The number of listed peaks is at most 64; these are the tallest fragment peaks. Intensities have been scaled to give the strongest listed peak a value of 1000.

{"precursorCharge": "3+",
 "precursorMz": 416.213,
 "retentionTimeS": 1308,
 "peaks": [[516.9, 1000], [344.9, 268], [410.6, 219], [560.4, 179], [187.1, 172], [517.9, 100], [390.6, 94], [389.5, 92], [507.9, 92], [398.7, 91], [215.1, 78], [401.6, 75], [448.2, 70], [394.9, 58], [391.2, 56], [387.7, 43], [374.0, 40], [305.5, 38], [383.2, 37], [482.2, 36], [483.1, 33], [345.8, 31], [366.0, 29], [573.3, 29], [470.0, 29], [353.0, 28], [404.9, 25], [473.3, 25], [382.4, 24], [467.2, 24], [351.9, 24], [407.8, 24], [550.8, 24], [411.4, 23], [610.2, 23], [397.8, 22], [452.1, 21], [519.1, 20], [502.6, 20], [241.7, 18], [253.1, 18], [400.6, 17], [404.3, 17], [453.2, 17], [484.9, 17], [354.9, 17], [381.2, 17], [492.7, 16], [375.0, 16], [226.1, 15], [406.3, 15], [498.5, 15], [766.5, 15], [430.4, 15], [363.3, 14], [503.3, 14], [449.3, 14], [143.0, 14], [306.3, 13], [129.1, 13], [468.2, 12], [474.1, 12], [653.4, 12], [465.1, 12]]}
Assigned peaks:
473.3 y_3+ +YYK
610.2 y_4+ +H
390.6 y_6++ +GI
448.2 y_7++ +D
516.9 y_8++ +H
344.9 y_8+++
573.3 y_9++ +L
215.1 b_2+ +TL
467.2 b_4+ +HD
387.7 b_7++ +GIH
550.8 b_9++ +YY
507.9 y_8-H2O++
187.1 a_2+
410.6 p-H2O+++
Best match: TLHDGIHYYK
Reliability: very strong
Other candidates: nothing close
PTMs: none
Molecular formula: C58H83N15O16
Intensity explained: 58%
Bond coverage: 7 of 9
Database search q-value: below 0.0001

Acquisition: Sample from Eubacterium limosum. Recorded for this sample: strain: ATCC 8486; genome: CP019962.1; material: cells; treatment: gamma-butyrobetaine as growth substrate; dose: 50 mM; medium: defined anaerobic low salt medium. The protease used was trypsin. Acquisition instrument: Orbitrap Fusion. Fragments were measured at unit resolution, so match them within 0.5 m/z.